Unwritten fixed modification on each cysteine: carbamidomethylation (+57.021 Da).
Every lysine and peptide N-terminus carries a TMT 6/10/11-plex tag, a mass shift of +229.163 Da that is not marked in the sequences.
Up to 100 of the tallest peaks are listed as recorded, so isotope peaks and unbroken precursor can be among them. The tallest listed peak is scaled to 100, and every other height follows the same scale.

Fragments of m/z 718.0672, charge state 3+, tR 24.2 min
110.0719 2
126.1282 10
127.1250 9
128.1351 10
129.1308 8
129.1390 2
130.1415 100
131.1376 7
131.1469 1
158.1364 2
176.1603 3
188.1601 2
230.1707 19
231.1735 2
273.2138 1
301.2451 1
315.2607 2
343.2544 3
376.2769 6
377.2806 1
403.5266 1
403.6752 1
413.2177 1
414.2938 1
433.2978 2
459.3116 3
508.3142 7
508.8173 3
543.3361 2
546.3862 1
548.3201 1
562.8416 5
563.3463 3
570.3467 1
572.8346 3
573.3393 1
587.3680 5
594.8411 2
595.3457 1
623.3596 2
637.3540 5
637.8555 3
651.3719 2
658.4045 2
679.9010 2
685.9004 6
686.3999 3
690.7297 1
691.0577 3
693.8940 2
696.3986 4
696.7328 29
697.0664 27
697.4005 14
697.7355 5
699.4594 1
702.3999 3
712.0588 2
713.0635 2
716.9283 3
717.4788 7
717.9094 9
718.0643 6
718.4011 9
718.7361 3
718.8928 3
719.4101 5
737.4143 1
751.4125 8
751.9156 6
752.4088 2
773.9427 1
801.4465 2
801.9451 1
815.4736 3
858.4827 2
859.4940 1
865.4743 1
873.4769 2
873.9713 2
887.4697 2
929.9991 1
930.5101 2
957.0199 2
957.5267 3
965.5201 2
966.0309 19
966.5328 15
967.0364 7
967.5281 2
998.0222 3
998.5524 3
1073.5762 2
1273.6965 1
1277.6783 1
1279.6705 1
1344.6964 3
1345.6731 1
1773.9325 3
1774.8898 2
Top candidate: IAEKDEEIDQM(ox)K 99%
Modifications: oxidation on M11 | Formula: C84[13C]12H161N18[15N]3O31S | Precursor error: +4.5 ppm | Intensity explained: 65% | Bond coverage: 9 of 11 | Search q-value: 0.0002 | Source protein: Myosin-1 (MYH1, P12882) | Precursor neutral mass: 2151.180 Da
Peak assignments: 130.1415 [tag reporter], 696.7328 [prec-CH4SO+++], 697.0664 [prec-CH4SO+++ M+1], 230.1707 [tag ion], 697.4005 [prec-CH4SO+++ M+2], 126.1282 [tag reporter], 128.1351 [tag reporter], 718.4011 [prec+++ M+1], 127.1250 [tag reporter], 751.4125 [b9++], 129.1308 [tag reporter], 131.1376 [tag reporter], 508.3142 [b5++], 718.0643 [prec+++], 751.9156 [b9++ M+1], 376.2769 [y1+], 637.3540 [b7++], 697.7355 [prec-CH4SO+++ M+3], 343.2544 [b1+], 508.8173 [b5++ M+1], 718.7361 [prec+++ M+2], 637.8555 [b7++ M+1], 702.3999 [y4-CH4SO+], 572.8346 [b6++], 459.3116 [y2-CH4SO+], 1073.5762 [y7-CH4SO+], 315.2607 [a1+], 693.8940 [b8++], 231.1735 [tag ion M+1], 129.1390 [tag reporter], 651.3719 [y3+], 543.3361 [b3+], 712.0588 [prec-H2O+++], 573.3393 [b6++ M+1], 1273.6965 [b7+], 414.2938 [b2+], 377.2806 [y1+ M+1], 131.1469 [tag reporter]

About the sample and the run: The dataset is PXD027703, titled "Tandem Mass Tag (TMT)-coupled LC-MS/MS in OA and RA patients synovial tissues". Sample organism: Homo sapiens. Sample details: run type: fraction series; material: synovial tissue; mixed groups: rheumatoid arthritis pools and osteoarthritis pools; extract: high pH reversed-phase peptide fraction. Digestion of the proteins employed trypsin. Instrument used: Q Exactive. Fragmentation used: HCD.